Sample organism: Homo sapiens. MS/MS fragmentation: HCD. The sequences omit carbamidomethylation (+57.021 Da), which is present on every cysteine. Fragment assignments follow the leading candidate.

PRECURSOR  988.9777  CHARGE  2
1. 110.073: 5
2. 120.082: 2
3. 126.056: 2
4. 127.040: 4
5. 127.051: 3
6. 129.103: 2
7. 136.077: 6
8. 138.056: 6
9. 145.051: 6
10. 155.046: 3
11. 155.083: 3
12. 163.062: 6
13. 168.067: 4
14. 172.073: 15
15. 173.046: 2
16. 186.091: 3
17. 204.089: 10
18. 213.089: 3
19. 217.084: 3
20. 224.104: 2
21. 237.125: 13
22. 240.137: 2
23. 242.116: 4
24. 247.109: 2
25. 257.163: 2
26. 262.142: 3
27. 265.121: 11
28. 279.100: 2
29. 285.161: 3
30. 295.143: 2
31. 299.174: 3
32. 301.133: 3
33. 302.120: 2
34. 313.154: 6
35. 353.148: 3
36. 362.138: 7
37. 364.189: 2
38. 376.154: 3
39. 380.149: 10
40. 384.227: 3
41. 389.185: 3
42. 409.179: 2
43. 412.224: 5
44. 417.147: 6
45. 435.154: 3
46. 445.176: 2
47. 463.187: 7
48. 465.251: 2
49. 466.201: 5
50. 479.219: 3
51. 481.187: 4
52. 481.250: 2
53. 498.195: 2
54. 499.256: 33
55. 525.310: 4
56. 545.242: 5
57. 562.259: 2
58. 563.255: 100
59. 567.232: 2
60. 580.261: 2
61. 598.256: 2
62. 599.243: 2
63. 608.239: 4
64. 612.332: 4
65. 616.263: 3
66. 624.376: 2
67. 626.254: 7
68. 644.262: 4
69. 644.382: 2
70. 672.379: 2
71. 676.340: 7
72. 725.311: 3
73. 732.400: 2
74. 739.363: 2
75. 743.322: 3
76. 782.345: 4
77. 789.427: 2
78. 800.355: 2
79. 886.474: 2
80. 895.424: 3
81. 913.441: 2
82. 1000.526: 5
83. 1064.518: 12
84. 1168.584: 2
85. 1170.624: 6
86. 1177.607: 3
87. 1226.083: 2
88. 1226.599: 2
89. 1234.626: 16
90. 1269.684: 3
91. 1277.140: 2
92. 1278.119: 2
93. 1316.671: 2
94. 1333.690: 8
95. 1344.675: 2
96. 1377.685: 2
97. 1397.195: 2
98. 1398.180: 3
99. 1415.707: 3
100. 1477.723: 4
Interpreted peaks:
  1477.72 y13
  739.36 y13^2
  299.17 b2
  217.08 y2-H2O
  895.42 y16-NH3^2
Possible identities:
1) [Acetyl]-QKNSRSGLCDIIAQEDT: 0.60
2) none of these: 0.40
Precursor neutral mass: 1975.941 Da